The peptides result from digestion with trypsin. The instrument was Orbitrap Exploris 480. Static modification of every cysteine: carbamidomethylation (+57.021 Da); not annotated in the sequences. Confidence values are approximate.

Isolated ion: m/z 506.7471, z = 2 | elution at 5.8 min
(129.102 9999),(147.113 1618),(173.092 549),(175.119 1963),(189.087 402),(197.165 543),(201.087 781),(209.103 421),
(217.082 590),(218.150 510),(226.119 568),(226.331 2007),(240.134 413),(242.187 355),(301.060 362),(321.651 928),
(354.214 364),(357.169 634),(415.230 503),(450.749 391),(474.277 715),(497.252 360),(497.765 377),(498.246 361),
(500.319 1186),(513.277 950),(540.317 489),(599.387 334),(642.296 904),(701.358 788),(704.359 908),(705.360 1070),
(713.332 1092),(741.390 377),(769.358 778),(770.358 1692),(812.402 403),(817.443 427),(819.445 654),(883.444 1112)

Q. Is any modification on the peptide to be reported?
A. Nope.

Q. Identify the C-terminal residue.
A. Arginine (R)

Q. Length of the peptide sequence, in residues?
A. Peptide length = 9 residues.

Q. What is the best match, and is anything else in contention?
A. EAVAHESNR (90%)

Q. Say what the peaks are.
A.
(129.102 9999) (?),(147.113 1618) (?),(173.092 549) (a2),(175.119 1963) (y1),(189.087 402) (?),(197.165 543) (?),(201.087 781) (b2),(209.103 421) (?),
(217.082 590) (?),(218.150 510) (?),(226.119 568) (?),(226.331 2007) (?),(240.134 413) (?),(242.187 355) (?),(301.060 362) (?),(321.651 928) (y5(2+)),
(354.214 364) (?),(357.169 634) (y6(2+)),(415.230 503) (?),(450.749 391) (?),(474.277 715) (?),(497.252 360) (?),(497.765 377) (?),(498.246 361) (?),
(500.319 1186) (?),(513.277 950) (?),(540.317 489) (?),(599.387 334) (?),(642.296 904) (y5),(701.358 788) (?),(704.359 908) (?),(705.360 1070) (?),
(713.332 1092) (y6),(741.390 377) (?),(769.358 778) (?),(770.358 1692) (?),(812.402 403) (y7),(817.443 427) (?),(819.445 654) (?),(883.444 1112) (y8)

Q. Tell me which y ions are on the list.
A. y1, y5, y6, y7 and y8.

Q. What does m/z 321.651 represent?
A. The peak at m/z 321.651 belongs to y5(2+), i.e. the last 5 residues (HESNR), charge 2+.

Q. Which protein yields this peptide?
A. Gamma-soluble NSF attachment protein (Napg, A6IXL2), residues 61 to 69; it is shared, with other genes numbering 1.